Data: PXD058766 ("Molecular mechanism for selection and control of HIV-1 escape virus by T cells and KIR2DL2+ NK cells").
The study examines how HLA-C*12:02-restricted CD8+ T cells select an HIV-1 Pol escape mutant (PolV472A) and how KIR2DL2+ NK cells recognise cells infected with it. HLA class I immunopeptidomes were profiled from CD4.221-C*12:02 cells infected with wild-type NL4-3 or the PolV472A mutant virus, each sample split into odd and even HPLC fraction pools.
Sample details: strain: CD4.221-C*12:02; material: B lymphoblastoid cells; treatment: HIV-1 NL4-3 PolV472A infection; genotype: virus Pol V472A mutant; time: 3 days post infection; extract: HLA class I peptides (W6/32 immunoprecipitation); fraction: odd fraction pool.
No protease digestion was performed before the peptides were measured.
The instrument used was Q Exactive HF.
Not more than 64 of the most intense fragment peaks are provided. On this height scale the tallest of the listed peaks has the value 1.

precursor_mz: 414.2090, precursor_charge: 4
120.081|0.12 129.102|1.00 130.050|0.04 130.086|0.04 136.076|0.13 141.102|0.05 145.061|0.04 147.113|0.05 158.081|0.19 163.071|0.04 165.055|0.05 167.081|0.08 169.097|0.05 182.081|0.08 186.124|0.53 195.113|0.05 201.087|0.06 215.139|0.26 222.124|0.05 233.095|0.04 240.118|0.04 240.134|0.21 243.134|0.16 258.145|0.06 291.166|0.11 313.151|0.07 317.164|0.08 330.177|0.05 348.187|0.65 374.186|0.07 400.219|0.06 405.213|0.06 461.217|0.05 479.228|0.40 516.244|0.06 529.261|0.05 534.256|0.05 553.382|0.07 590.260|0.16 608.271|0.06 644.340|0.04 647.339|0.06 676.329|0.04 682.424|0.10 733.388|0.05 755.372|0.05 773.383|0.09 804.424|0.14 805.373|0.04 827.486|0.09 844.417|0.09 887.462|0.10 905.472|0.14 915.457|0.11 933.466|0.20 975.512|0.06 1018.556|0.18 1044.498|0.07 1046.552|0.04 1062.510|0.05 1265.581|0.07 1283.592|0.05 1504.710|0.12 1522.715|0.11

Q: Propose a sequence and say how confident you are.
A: IEKFEKEAAEMGKGS, probability 99%

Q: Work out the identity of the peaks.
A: 120.08: immonium F, 145.06: y2-H2O, 163.07: y2, 215.14: a2, 240.12: y5(2+), 243.13: b2, 291.17: y3, 317.16: int. MGK, 330.18: y4-H2O, 348.19: y4, 374.19: int. MGKG, 400.22: int. KEAA, 405.21: int. EKF, 461.22: y5-H2O, 479.23: y5, 534.26: int. EKFE, 590.26: y6-H2O, 608.27: y6, 647.34: b5, 975.51: b8, 1018.56: a9, 1046.55: b9, 1265.58: y12-H2O, 1283.59: y12, 1522.72: y14-H2O

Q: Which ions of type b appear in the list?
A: b2, b5, b8 and b9.

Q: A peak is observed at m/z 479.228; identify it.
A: Assignment for m/z 479.228: y5, i.e. the last 5 residues (MGKGS), charge 1+.